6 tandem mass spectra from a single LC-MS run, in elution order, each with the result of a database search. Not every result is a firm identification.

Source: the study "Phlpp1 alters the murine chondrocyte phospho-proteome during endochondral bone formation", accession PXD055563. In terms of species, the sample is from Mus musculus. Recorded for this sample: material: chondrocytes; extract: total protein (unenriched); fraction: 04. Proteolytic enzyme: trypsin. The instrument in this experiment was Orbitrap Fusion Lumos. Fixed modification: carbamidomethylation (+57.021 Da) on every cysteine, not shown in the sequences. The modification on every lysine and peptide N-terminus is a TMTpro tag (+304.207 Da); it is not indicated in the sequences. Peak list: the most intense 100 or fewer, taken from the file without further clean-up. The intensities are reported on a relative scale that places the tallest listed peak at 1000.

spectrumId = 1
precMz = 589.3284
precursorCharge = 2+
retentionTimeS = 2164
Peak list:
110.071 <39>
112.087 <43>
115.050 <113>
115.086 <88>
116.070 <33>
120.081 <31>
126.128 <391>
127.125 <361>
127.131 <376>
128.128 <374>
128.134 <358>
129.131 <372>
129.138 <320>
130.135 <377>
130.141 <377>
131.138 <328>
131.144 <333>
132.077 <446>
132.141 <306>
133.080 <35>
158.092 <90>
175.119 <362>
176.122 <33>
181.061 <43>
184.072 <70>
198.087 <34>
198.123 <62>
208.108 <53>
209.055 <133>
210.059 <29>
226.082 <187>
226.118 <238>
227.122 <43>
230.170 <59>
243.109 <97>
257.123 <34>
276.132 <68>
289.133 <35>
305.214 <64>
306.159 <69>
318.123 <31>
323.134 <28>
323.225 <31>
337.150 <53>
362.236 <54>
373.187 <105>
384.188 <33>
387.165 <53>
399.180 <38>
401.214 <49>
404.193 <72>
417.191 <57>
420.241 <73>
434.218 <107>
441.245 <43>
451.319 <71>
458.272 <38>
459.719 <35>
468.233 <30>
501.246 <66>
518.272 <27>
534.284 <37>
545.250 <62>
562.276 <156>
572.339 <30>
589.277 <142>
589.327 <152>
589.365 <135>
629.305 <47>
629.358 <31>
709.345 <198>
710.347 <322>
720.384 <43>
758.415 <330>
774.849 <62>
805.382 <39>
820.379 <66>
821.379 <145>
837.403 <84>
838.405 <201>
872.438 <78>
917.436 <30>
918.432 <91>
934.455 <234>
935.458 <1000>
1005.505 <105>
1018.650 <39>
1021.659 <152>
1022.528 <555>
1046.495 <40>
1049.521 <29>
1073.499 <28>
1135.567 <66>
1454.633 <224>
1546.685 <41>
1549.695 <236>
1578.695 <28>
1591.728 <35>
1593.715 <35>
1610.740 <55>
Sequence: N[Deamidated]NVSPVSR (moderate)
Precursor neutral mass: 1176.642 Da
Annotated peaks: {"112.087": "imm. R-17", "126.128": "reporter", "127.125": "reporter", "127.131": "reporter", "128.128": "reporter", "128.134": "reporter", "129.131": "reporter", "129.138": "reporter", "130.135": "reporter", "130.141": "reporter", "131.138": "reporter", "131.144": "reporter", "132.141": "reporter", "158.092": "y1-17", "175.119": "y1", "176.122": "y1+i", "305.214": "whole tag", "420.241": "b1", "441.245": "y4-17", "458.272": "y4", "534.284": "b2", "589.327": "precursor(2+)", "720.384": "b4", "758.415": "y7"}

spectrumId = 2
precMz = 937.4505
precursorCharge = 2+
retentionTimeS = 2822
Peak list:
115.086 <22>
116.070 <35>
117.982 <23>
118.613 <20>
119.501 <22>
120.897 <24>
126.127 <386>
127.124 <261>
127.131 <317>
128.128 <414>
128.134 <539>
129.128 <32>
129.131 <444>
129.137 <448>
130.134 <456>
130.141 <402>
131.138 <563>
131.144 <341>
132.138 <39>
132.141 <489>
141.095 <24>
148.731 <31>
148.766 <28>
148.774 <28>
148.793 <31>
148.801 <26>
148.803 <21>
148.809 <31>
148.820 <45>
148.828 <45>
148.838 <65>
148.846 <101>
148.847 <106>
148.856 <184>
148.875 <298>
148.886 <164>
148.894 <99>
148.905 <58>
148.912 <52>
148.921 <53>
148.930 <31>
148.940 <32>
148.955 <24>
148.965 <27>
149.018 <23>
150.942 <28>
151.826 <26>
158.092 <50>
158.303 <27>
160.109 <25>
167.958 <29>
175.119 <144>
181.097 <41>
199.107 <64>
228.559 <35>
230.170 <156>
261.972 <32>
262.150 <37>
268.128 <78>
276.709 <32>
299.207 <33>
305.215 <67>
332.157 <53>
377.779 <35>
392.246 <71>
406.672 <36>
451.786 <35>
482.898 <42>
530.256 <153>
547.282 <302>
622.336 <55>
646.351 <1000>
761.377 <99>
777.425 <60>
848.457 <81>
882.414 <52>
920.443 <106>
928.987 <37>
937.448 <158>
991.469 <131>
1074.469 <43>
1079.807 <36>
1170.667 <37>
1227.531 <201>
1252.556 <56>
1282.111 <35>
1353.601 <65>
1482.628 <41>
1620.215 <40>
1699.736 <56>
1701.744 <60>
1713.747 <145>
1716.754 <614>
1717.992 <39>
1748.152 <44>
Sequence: SETMETEDVPTSSR picked at isotope +1 (very strong)
Mods: only the fixed ones | Monoisotopic mass: 1871.8743 Da | Explained intensity: 64% | Cleavages seen: 8 of 13 | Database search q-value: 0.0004 | Taxon: Mus musculus | Precursor neutral mass: 1872.886 Da (M+1 peak)
Annotated peaks: {"126.127": "reporter", "127.124": "reporter", "127.131": "reporter", "128.128": "reporter", "128.134": "reporter", "129.128": "reporter", "129.131": "reporter", "129.137": "reporter", "130.134": "reporter", "130.141": "reporter", "131.138": "reporter", "131.144": "reporter", "132.138": "reporter", "132.141": "reporter", "158.092": "y1-17", "175.119": "y1", "262.150": "y2", "305.215": "whole tag", "332.157": "y3-17", "392.246": "b1", "530.256": "y5-17", "547.282": "y5", "622.336": "b3", "646.351": "y6", "761.377": "y7", "882.414": "b5", "991.469": "y9", "1227.531": "b8"}

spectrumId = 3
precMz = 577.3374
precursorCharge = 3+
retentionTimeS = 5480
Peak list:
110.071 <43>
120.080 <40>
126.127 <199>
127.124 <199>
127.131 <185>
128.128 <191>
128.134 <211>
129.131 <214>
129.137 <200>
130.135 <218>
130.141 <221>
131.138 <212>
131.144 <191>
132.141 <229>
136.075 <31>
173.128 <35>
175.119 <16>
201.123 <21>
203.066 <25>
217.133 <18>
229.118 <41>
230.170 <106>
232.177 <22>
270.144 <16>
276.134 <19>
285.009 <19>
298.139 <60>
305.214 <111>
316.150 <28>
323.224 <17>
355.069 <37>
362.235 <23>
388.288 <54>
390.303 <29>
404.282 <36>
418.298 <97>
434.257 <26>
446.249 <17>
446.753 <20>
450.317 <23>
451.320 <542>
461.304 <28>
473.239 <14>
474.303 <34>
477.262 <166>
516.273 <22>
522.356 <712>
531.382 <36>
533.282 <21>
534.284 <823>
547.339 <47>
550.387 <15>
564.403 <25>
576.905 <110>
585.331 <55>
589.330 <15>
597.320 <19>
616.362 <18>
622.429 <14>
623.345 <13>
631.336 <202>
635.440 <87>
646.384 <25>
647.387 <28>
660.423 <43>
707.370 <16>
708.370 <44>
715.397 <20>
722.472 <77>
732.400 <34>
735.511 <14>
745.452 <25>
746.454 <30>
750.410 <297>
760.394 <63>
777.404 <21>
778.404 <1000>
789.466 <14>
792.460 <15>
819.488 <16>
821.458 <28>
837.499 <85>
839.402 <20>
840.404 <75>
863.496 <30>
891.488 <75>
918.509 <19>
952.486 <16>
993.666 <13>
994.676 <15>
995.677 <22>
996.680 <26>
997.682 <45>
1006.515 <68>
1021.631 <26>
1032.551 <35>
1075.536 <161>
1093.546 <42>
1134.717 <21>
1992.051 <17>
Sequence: GDGPFIDSLAK picked at isotope +2 (strong)
Mods: only the fixed ones | Monoisotopic mass: 1726.9751 Da | Explained intensity: 80% | Cleavages seen: 10 of 10 | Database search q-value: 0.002 | Taxon: Mus musculus | Precursor neutral mass: 1728.990 Da (M+2 peak)
Annotated peaks: {"120.080": "imm. F", "126.127": "reporter", "127.124": "reporter", "127.131": "reporter", "128.128": "reporter", "128.134": "reporter", "129.131": "reporter", "129.137": "reporter", "130.135": "reporter", "130.141": "reporter", "131.138": "reporter", "131.144": "reporter", "132.141": "reporter", "173.128": "int(SL-28)", "201.123": "int(SL)", "203.066": "int(DS)", "229.118": "int(ID)", "298.139": "int(IDS-18)", "305.214": "whole tag", "316.150": "int(IDS)", "362.235": "b1", "451.320": "y1", "473.239": "int(PFID)", "477.262": "b2", "516.273": "b3-18", "522.356": "y2", "534.284": "b3", "631.336": "b4", "635.440": "y3", "722.472": "y4", "750.410": "a5", "760.394": "b5-18", "778.404": "b5", "819.488": "y5-18", "837.499": "y5", "863.496": "a6", "891.488": "b6", "1006.515": "b7", "1075.536": "b8-18", "1093.546": "b8"}

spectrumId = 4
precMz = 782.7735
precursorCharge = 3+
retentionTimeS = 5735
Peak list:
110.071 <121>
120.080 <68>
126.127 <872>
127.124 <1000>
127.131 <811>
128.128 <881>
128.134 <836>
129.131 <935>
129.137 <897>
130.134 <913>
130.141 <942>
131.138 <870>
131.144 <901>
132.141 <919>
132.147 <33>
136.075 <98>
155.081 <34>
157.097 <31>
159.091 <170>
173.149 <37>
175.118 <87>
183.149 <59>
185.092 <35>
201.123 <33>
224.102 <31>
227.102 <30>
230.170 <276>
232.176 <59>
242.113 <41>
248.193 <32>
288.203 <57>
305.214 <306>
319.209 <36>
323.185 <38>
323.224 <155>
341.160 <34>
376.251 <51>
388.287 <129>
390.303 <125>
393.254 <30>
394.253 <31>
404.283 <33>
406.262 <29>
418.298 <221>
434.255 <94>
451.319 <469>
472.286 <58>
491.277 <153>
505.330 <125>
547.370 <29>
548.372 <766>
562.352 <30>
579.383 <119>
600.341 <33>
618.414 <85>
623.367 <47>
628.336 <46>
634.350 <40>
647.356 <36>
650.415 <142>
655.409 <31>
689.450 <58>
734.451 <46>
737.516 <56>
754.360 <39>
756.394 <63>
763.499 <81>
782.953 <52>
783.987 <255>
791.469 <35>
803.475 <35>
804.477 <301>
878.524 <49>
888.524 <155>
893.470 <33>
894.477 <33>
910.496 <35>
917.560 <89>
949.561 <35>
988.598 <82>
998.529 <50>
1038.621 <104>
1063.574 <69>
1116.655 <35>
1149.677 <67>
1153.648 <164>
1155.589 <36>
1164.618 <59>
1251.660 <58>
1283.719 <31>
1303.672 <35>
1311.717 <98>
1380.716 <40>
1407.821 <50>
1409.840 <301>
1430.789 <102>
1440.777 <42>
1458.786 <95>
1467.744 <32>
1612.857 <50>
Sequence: KWDN[Deamidated]GTFPGWPK (very strong)
Mods: deamidation on N4 | Monoisotopic mass: 2345.2990 Da | Explained intensity: 73% | Cleavages seen: 9 of 11 | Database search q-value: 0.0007 | Taxon: Mus musculus | Precursor neutral mass: 2345.299 Da
Annotated peaks: {"120.080": "imm. F", "126.127": "reporter", "127.124": "reporter", "127.131": "reporter", "128.128": "reporter", "128.134": "reporter", "129.131": "reporter", "129.137": "reporter", "130.134": "reporter", "130.141": "reporter", "131.138": "reporter", "131.144": "reporter", "132.141": "reporter", "132.147": "reporter", "159.091": "imm. W", "305.214": "whole tag", "341.160": "int(PGW)", "451.319": "y1", "548.372": "y2", "647.356": "b6-18(2+)", "734.451": "y3", "737.516": "b1", "791.469": "y4", "888.524": "y5", "1038.621": "b3", "1153.648": "b4", "1283.719": "a6", "1311.717": "b6", "1430.789": "a7", "1440.777": "b7-18", "1458.786": "b7", "1612.857": "b9"}

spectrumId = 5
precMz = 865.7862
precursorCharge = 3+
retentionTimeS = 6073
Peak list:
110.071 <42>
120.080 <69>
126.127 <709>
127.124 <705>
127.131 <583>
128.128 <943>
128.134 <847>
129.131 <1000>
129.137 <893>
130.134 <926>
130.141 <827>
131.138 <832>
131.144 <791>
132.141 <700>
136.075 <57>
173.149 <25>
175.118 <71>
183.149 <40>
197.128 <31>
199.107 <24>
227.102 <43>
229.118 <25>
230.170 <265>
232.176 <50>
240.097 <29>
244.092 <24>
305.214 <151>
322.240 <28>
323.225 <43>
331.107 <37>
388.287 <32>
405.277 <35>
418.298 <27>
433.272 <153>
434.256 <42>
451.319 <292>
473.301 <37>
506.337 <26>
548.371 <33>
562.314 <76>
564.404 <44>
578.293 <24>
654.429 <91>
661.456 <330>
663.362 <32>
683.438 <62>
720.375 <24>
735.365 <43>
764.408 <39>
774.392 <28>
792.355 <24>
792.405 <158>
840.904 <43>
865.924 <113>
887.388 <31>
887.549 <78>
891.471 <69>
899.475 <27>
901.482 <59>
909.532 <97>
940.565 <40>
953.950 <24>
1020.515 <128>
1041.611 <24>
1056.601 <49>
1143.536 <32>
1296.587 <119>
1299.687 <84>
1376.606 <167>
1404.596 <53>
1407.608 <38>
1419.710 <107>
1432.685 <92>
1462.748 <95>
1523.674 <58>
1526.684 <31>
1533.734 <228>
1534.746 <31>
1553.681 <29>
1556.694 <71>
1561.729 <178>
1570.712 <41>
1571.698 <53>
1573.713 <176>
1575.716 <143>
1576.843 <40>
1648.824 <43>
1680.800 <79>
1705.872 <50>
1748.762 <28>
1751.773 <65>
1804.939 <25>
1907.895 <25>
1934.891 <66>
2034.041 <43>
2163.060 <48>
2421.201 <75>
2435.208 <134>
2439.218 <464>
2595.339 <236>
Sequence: no reliable match
Precursor neutral mass: 2594.337 Da

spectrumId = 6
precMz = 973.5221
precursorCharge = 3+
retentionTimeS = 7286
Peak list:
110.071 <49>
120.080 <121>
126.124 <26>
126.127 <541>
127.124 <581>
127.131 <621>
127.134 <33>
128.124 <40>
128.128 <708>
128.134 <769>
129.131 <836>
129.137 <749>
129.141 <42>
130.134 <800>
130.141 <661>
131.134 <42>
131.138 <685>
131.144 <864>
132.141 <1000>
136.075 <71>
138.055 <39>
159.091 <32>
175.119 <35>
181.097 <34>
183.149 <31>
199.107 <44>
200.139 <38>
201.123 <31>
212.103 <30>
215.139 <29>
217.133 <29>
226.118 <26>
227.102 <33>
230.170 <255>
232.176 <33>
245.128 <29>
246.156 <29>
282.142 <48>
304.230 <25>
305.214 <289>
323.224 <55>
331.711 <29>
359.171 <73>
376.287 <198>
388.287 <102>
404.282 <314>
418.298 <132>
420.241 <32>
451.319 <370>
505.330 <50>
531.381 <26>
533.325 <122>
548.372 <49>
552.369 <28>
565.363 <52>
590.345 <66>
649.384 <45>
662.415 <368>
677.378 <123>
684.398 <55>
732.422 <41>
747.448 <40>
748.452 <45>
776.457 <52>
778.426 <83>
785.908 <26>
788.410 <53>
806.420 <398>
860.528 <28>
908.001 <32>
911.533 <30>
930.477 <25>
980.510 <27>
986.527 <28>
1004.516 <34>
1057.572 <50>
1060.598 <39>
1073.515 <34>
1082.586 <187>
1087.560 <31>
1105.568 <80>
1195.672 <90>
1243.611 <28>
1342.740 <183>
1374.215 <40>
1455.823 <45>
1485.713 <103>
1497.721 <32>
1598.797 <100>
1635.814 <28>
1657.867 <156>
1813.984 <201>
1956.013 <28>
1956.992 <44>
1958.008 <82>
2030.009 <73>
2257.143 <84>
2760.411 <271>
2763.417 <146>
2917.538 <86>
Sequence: no confident match
Precursor neutral mass: 2917.544 Da